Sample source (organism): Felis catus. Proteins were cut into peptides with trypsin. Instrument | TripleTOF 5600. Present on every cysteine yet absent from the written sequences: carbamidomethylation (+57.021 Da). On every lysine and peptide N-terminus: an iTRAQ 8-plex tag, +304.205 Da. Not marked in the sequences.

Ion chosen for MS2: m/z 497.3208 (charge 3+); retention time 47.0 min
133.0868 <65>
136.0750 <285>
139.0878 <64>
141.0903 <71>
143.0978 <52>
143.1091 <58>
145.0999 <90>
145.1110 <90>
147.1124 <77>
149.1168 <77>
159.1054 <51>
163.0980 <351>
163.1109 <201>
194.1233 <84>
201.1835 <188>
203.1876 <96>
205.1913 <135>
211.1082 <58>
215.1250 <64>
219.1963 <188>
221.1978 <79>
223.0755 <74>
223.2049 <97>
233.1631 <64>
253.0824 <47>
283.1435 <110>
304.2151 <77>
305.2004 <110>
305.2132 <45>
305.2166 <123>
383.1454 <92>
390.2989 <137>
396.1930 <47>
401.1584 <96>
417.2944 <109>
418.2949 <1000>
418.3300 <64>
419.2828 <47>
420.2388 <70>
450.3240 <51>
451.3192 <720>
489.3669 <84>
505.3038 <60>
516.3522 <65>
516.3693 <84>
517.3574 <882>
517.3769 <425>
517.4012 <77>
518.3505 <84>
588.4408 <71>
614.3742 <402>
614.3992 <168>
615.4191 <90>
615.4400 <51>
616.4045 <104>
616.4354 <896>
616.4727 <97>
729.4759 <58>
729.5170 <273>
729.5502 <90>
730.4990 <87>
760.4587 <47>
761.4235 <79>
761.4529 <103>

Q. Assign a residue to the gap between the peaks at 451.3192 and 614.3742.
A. Gap: 163.0550 | Match: tyrosine (Y) | Residue mass: 163.0633

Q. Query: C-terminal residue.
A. K (lysine).

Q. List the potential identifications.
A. IVVLFYK
Assignment confidence: secure, 99%

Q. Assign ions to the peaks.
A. {"imm. Y": 136.0750, "intact tag": 305.2132, "a1": 390.2989, "b1": 418.2949, "y1": 451.3192, "a2": 489.3669, "b2": 517.3574, "a3": 588.4408, "y2": 614.3742, "b3": 616.4354, "b4": 729.5170, "y3": 761.4529}